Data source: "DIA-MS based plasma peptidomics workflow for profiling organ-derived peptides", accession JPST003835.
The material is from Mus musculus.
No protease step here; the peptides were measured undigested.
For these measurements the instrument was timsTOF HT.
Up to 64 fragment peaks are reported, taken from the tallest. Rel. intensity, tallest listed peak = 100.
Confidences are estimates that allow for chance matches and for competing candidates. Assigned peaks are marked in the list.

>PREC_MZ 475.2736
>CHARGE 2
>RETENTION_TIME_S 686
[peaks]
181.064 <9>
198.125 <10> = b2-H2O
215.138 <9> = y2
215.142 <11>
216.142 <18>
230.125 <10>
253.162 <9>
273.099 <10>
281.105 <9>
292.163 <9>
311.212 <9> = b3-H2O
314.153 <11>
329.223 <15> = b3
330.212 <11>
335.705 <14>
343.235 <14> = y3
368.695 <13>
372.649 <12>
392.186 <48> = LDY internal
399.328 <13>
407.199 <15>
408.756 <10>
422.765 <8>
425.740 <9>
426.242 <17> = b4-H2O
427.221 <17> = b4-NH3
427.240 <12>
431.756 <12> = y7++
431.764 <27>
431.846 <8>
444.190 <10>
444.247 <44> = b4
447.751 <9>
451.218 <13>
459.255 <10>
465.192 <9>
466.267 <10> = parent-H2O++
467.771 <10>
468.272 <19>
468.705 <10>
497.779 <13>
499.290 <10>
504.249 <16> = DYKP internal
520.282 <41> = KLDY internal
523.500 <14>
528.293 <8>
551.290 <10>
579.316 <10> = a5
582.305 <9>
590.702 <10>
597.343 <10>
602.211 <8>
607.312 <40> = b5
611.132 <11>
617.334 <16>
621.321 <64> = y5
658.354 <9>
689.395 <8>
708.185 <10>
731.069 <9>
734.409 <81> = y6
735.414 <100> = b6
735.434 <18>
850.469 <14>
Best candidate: SKLDYKPV (prob. 99%)
PTMs: none | Chemical formula: C44H72N10O13 | Calculated monoisotopic mass: 948.5280 Da | Intensity explained: 51% | Bonds covered: 6 of 7 | Precursor neutral mass: 948.533 Da | Stretches of unproven order: P7-V8